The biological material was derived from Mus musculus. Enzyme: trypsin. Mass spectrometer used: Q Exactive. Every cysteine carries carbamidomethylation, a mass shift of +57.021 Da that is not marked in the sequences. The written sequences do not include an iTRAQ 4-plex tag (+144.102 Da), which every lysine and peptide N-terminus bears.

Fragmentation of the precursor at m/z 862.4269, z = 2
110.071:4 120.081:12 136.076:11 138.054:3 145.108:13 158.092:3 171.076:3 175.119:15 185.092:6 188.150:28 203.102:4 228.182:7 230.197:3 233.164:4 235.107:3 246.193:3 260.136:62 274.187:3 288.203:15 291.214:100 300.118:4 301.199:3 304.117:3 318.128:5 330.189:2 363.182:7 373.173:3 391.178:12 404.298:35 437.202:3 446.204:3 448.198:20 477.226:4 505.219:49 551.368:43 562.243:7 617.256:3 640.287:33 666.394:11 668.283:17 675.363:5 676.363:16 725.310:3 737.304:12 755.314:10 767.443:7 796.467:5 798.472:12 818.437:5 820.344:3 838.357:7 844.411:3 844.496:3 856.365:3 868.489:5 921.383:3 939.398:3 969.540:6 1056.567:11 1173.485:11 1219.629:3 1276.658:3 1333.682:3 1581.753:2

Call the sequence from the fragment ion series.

The neutral mass of the precursor (m/z 862.4269, 2+) is 1722.839 Da.

y series from the C-terminal end, starting value H2O + H+ (19.018):
y1 291.214: +272.196 = K(+144.10)
y2 404.298: +113.084 = L/I
y3 551.368: +147.070 = F
y4 666.394: +115.026 = D
y5 767.443: +101.049 = T
y6 868.489: +101.046 = T
y7 969.540: +101.051 = T
y8 1056.567: +87.027 = S
y9 1219.629: +163.062 = Y
y10 1276.658: +57.029 = G
y11 1333.682: +57.024 = G
Interval from the last y ion to the full peptide (MH+): 390.16 = a gap that may be D + M, after taking off the terminal +144.10 (this step gives no order)

Reading from the N-terminal end, the b series starts at a proton (1.007):
b1 260.136: +259.129 = D with the terminal +144.10
b2 391.178: +131.042 = M
b3 448.198: +57.020 = G
b4 505.219: +57.021 = G
b5 668.283: +163.064 = Y
b6 755.314: +87.031 = S
b7 856.365: +101.051 = T
b(n) 1173.485: +317.120 = a gap that may be M + W (this step gives no order)
Taking water and the last b ion from MH+ leaves 532.35 = a gap of unknown composition

Calculated mass 1722.838 Da; matched peptide DMGGYSTTTDFIK. Telling L from I takes more than these masses.

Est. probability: 0.99
Assignments: 120.081 = F immonium, 136.076 = Y immonium, 145.108 = tag ion, 185.092 = internal TT-H2O, 203.102 = internal TT, 260.136 = b1, 274.187 = y1-NH3, 291.214 = y1, 300.118 = internal TTD-H2O, 318.128 = internal TTD, 363.182 = a2, 391.178 = b2, 404.298 = y2, 448.198 = b3, 477.226 = a4, 505.219 = b4, 551.368 = y3, 640.287 = a5, 666.394 = y4, 668.283 = b5, 737.304 = b6-H2O, 755.314 = b6, 767.443 = y5, 838.357 = b7-H2O, 856.365 = b7, 868.489 = y6, 939.398 = b8-H2O, 969.540 = y7, 1056.567 = y8, 1173.485 = b10, 1219.629 = y9, 1276.658 = y10, 1333.682 = y11